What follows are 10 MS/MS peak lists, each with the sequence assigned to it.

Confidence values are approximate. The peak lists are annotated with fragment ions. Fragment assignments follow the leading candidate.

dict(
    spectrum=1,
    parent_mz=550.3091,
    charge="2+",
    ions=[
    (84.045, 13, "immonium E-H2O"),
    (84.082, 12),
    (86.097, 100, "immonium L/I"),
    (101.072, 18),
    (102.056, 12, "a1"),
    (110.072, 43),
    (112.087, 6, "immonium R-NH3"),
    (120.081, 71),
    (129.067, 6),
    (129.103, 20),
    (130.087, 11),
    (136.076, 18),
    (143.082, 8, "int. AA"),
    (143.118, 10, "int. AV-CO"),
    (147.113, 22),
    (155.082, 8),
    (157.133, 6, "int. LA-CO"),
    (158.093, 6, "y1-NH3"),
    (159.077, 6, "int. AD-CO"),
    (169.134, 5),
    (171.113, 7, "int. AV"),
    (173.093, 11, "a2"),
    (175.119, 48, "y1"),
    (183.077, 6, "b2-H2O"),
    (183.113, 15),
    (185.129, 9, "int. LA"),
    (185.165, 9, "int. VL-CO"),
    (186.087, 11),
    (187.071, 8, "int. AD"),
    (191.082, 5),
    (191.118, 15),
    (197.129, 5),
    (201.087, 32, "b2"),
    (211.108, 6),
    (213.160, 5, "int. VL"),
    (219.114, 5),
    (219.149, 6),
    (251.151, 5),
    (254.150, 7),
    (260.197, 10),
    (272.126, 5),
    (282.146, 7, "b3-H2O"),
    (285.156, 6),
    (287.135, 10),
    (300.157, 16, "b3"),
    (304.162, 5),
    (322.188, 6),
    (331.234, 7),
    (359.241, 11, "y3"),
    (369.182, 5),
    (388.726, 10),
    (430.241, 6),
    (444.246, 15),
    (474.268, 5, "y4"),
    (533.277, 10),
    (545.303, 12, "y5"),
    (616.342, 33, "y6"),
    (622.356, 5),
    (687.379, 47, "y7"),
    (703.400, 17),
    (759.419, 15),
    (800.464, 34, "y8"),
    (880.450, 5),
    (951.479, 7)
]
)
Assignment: EAVLAAADALR
P(correct): 0.99
Not ruled out: nothing close
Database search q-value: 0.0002
Taxon: Streptomyces rimosus

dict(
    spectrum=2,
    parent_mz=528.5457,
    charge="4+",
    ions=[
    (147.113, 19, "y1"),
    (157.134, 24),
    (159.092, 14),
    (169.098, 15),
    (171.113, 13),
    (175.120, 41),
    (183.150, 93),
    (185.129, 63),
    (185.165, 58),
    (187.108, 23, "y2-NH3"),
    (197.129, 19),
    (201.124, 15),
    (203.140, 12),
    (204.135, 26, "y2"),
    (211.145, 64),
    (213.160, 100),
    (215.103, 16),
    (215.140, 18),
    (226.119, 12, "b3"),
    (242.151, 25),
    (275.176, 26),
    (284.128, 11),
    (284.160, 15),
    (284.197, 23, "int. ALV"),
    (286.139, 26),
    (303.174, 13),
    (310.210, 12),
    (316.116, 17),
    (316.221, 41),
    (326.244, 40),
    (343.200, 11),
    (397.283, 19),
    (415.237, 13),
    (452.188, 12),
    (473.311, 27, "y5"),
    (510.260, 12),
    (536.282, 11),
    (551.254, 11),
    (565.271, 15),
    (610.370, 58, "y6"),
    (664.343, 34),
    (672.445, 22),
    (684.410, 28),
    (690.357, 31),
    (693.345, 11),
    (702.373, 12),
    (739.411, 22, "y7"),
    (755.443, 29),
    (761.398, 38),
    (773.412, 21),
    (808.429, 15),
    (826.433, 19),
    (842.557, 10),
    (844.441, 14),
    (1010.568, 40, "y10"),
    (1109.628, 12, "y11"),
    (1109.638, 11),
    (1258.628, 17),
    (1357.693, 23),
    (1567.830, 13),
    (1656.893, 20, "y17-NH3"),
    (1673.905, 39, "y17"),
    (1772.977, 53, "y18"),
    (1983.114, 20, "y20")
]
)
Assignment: GAPLVGADHALVGTLEHGVLGK
P(correct): 0.99
Not ruled out: nothing close
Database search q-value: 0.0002
Taxon: Streptomyces rimosus

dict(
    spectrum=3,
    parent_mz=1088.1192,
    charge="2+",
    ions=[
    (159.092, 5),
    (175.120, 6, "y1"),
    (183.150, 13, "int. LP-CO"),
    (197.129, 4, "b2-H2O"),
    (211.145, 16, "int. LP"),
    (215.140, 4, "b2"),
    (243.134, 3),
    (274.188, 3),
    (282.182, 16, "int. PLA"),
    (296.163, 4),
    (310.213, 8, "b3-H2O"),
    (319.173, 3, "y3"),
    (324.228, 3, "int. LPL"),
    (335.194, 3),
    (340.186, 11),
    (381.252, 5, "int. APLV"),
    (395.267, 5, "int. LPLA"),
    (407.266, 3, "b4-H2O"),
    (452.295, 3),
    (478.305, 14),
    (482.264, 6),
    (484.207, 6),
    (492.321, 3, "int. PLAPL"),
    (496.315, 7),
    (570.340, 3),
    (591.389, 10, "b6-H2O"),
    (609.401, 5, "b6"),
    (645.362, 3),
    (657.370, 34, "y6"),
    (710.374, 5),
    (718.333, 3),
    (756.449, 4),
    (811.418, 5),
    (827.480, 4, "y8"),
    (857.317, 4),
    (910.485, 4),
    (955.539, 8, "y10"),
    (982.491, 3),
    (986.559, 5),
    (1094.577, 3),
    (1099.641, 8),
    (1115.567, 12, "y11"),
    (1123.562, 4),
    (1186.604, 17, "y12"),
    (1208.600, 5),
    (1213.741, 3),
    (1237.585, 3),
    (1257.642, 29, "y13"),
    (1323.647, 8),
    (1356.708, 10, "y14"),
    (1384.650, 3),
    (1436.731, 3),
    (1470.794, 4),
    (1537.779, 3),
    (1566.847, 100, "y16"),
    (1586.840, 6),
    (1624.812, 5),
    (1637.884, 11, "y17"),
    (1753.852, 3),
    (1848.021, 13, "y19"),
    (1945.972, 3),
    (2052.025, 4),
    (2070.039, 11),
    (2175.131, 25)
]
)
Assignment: ITLPLAPLVAAC(cam)GAAVPQLSGR
P(correct): 0.99
Not ruled out: nothing close
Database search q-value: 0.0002
Taxon: Streptomyces rimosus

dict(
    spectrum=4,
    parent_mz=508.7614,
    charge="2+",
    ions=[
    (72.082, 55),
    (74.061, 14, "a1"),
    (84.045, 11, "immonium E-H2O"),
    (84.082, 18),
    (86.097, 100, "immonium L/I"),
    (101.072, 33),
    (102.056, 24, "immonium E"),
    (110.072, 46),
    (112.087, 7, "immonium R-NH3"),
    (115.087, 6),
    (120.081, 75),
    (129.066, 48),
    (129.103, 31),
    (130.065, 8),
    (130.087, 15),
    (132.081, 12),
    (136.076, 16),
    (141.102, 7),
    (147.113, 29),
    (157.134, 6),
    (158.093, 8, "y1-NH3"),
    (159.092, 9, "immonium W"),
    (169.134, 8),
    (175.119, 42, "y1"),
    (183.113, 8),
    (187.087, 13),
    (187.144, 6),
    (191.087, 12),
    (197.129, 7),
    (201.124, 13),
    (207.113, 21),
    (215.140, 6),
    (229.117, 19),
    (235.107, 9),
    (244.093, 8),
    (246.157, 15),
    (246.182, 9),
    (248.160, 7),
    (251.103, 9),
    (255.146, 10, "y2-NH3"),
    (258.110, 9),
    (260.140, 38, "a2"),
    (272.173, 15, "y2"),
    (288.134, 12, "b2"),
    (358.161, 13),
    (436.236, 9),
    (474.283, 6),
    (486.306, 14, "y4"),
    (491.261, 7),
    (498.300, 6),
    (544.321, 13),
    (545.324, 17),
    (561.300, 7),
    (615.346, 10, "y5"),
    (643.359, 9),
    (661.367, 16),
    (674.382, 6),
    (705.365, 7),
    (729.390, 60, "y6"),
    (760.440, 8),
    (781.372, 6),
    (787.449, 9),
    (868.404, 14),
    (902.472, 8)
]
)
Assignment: TWNETIPR
P(correct): 0.99
Not ruled out: nothing close
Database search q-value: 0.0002
Taxon: Streptomyces rimosus

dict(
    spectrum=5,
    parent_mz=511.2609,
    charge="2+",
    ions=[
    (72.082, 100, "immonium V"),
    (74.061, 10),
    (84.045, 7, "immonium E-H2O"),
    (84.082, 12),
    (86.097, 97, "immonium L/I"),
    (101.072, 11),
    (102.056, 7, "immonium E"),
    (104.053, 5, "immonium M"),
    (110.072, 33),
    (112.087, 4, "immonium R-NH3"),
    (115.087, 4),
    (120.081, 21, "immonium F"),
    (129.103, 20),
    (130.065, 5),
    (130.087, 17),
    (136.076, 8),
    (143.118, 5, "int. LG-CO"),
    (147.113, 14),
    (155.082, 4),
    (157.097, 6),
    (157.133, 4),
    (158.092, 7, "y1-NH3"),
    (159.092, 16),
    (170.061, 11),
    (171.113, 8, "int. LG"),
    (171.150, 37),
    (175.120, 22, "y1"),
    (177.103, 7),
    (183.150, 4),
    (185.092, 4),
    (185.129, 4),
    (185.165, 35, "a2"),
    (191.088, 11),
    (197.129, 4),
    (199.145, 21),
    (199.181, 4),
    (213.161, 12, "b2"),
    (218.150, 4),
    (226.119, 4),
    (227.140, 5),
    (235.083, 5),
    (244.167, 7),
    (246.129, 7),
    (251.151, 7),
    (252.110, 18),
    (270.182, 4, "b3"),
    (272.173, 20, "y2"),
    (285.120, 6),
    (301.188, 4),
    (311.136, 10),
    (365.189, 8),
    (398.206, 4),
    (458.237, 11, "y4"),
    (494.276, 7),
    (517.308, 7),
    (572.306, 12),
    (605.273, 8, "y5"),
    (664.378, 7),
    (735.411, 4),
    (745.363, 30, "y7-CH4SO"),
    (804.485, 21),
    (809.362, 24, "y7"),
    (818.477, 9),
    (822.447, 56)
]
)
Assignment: VLGFM(ox)GEPR
P(correct): 0.99
Not ruled out: nothing close
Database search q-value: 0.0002
Taxon: Streptomyces rimosus

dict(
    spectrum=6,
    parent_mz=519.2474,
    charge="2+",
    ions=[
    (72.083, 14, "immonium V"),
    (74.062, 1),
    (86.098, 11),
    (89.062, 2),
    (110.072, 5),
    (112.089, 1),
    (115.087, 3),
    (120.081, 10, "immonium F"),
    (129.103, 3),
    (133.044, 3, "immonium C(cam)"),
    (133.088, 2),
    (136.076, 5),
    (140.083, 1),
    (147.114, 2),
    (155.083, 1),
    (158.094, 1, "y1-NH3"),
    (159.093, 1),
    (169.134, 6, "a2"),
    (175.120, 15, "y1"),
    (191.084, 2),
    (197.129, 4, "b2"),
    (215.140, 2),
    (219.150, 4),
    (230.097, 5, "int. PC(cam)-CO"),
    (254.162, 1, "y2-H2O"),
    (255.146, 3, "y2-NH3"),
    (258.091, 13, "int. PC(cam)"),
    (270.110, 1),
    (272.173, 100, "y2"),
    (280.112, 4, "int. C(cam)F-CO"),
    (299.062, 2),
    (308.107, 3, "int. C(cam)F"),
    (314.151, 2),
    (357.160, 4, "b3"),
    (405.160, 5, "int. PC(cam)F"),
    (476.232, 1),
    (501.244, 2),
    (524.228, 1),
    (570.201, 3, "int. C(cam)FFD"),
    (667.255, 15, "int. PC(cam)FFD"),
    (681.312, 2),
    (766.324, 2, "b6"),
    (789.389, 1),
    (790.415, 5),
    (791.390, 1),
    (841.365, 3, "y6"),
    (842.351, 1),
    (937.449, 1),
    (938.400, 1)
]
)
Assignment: VPC(cam)FFDPR
P(correct): 0.95
Not ruled out: nothing close
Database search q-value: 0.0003
Taxon: Streptomyces rimosus

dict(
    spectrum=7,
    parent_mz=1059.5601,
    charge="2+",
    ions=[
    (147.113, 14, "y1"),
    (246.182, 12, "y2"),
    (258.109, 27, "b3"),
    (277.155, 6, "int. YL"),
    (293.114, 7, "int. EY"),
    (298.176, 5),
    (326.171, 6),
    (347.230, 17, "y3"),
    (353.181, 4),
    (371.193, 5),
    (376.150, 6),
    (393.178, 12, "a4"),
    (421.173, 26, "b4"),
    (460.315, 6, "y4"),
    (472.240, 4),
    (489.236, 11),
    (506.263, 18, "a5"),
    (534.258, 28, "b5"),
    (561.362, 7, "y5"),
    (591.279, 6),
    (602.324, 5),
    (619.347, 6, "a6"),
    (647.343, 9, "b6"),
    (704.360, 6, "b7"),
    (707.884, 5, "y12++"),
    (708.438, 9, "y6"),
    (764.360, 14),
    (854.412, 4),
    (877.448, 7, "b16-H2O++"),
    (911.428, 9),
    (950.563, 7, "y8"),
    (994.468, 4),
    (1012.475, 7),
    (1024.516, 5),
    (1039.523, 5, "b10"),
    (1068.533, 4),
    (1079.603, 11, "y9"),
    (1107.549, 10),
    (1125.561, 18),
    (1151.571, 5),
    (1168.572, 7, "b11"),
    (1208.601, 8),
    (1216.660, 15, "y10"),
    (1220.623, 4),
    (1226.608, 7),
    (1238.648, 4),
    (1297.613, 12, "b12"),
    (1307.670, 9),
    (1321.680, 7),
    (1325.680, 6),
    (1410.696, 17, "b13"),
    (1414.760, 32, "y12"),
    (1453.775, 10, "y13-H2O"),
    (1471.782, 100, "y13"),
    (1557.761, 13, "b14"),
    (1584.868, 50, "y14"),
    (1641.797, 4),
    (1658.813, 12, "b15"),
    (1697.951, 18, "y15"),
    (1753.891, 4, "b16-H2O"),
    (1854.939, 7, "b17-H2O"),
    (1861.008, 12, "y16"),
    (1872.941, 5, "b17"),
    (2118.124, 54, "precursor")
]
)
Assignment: GAEYLLGPTHEEIFTLTVK
P(correct): 0.99
Not ruled out: nothing close
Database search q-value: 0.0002
Taxon: Streptomyces rimosus

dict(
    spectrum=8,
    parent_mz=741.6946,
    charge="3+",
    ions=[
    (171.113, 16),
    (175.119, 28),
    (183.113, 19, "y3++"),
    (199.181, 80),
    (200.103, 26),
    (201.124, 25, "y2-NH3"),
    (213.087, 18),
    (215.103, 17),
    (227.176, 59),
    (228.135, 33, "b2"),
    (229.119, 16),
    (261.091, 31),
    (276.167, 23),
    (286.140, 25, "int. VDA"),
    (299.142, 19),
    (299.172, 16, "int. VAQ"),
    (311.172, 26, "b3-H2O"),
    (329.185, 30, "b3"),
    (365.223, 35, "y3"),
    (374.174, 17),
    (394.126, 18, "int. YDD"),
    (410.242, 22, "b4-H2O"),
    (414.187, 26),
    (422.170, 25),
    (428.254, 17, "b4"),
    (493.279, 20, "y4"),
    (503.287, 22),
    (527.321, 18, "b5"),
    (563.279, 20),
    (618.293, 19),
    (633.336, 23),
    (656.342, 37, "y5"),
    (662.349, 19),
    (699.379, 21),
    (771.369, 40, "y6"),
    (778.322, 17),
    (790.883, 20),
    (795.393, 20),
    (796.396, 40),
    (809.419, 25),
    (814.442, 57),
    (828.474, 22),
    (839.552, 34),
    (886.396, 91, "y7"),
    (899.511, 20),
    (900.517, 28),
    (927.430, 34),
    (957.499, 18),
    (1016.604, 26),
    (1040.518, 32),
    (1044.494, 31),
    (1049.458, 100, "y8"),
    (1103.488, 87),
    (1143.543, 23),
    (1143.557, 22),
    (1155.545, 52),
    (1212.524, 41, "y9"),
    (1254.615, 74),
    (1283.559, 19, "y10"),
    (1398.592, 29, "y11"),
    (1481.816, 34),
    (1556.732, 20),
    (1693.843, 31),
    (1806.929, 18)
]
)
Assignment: LNTVVAQVDAYYDDYQFAK
P(correct): 0.99
Not ruled out: nothing close
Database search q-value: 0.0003
Taxon: Streptomyces rimosus

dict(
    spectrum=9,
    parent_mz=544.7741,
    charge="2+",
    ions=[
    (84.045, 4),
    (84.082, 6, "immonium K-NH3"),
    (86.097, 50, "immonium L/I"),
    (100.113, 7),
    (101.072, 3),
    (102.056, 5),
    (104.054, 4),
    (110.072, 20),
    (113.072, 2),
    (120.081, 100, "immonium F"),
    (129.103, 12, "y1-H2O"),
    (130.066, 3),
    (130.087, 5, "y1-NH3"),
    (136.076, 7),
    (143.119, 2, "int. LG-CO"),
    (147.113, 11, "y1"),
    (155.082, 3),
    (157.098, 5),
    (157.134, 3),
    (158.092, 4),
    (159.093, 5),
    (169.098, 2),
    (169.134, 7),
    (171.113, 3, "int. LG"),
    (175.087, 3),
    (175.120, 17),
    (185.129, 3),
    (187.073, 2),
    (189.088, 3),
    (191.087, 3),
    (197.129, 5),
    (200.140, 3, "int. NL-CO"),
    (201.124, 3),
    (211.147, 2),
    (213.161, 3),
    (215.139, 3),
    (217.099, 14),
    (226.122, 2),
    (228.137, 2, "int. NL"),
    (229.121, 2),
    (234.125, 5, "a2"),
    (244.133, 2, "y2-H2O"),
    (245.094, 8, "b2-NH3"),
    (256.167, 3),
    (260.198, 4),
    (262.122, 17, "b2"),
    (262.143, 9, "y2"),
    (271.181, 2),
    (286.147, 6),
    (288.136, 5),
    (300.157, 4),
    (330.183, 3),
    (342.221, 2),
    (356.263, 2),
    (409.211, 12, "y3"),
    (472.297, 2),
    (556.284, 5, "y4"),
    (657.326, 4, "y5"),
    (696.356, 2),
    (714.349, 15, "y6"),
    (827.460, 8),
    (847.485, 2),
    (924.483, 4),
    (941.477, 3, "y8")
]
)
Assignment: FNLGTFFDK
P(correct): 0.99
Not ruled out: nothing close
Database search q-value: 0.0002
Taxon: Streptomyces rimosus

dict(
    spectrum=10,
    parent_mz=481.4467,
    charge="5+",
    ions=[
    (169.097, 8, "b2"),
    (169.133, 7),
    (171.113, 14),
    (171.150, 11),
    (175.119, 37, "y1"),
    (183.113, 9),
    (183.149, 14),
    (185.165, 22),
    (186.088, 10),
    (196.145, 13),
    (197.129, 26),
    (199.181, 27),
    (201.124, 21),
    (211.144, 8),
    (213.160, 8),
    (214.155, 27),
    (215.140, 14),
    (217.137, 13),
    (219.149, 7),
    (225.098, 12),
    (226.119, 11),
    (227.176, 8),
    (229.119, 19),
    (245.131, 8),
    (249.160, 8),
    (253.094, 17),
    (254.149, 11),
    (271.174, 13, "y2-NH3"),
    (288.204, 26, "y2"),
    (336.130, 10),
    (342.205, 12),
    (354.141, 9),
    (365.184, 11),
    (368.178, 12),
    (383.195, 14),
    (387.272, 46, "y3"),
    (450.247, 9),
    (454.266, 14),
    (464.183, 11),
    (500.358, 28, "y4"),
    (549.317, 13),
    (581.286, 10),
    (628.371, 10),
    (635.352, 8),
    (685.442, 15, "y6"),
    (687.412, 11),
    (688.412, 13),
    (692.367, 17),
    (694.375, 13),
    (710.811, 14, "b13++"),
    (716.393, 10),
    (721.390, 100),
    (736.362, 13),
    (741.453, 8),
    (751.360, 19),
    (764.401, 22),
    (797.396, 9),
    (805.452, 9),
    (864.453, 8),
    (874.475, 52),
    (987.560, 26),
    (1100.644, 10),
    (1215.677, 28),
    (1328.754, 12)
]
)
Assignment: APHSPFDHTATEELGQNALVIR
P(correct): 0.90
Not ruled out: nothing close
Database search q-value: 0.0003
Taxon: Streptomyces rimosus

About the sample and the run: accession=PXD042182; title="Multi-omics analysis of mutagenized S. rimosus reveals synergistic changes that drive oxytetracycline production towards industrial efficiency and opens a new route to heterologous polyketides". The sample material stems from Streptomyces rimosus subsp. rimosus. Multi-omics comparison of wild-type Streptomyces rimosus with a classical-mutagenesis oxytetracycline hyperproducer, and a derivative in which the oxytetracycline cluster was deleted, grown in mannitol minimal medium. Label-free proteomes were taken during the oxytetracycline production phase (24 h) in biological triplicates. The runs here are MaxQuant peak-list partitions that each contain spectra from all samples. The digesting enzyme was trypsin. Acquired on Q Exactive HF. Multiply charged fragments may be listed at their singly charged m/z, since the data were charge-deconvoluted.